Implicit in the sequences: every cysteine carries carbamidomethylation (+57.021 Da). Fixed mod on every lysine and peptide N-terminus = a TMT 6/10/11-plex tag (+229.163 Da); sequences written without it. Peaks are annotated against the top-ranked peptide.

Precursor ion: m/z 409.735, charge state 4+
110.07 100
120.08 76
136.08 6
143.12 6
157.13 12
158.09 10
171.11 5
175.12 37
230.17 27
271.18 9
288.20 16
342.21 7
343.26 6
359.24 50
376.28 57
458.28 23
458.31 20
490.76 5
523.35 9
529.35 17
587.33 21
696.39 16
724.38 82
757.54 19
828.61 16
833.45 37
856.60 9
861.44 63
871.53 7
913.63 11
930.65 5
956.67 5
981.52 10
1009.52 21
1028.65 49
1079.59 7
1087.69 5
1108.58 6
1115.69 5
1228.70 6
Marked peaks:
y1	175.12
y2	288.20
y3	359.24
y4	458.31
y5	529.35
b1	343.26
b2	458.28
b3	587.33
b4	724.38
b5	861.44
y1-NH3	158.09
y2-NH3	271.18
y3-NH3	342.21
a4	696.39
a5	833.45
internal VA-CO	143.12
internal VA	171.11
imm H	110.07
imm F	120.08
cleaved tag	230.17
Assignment: IDEHHFVAVALR
Match probability: 99%
Modifications: only the fixed ones; Calculated mass: 1634.9096 Da; Bond coverage: 10 of 11; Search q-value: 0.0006; Protein match: L-aminoadipate-semialdehyde dehydrogenase-phosphopantetheinyl transferase (AASDHPPT, Q9NRN7); Residues: 235-246; Organism: Homo sapiens; Precursor neutral mass: 1634.911 Da

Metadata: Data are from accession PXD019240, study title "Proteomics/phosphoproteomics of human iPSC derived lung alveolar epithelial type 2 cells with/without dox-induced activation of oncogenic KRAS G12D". The sample analysed here came from Homo sapiens. Sample details: strain: iPSC line with NKX2-1 GFP and SFTPC tdTomato reporters; material: iPSC-derived alveolar epithelial type 2 cells; genotype: doxycycline-inducible KRAS G12D in AAVS1; extract: whole proteome; tmt mix: doxycycline vs vehicle. Digested with trypsin. Mass spectrometer used: Q Exactive HF-X. Where isotope peaks gave a fragment's charge, it was converted to its singly charged m/z.